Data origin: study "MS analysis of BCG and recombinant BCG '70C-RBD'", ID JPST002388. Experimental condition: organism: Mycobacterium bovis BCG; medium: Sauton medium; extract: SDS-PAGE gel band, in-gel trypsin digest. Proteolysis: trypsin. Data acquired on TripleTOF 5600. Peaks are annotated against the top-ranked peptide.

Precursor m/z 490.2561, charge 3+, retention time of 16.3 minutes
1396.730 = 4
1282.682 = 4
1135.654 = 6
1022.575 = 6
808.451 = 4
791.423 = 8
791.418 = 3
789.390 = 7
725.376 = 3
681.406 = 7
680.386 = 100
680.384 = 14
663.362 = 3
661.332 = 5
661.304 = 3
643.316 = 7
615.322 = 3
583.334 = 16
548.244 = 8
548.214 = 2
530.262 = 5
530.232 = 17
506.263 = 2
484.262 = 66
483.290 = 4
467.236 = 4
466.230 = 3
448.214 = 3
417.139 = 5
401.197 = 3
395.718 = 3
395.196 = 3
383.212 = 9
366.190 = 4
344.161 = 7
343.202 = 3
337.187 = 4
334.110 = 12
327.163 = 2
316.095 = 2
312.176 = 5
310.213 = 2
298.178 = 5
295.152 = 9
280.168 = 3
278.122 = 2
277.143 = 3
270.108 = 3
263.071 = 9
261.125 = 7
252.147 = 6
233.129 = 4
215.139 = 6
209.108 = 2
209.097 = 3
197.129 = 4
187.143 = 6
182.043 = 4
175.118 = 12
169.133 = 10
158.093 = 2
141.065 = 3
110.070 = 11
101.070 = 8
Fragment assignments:
101.07	imm. Q
110.07	imm. H
158.09	y1-17
169.13	PV-28 internal
175.12	y1
187.14	LT-28 internal
197.13	PV internal
215.14	LT internal
261.13	M(+15.99)L internal
263.07	DM(+15.99) internal
270.11	b3-64
280.17	PVT-18 internal
295.15	y2-17
298.18	PVT internal
312.18	y2
316.10	b3-18
334.11	b3
366.19	y3-17
383.21	y3
395.72	y7-18^2
467.24	y4-17
484.26	y4
530.23	b5-18
548.24	b5
583.33	y5
643.32	b6-18
661.33	b6
663.36	y6-17
680.38	y6
789.39	b7
791.42	y7-17
808.45	y7
1022.58	y9
1135.65	y10
1282.68	y11
Best candidate: ADM(+15.99)LTLQPVTAHR
Probability correct: 0.99
Chemical formula: C62H105N19O20S | Error: -2.7 ppm | Measured neutral mass: 1467.746 Da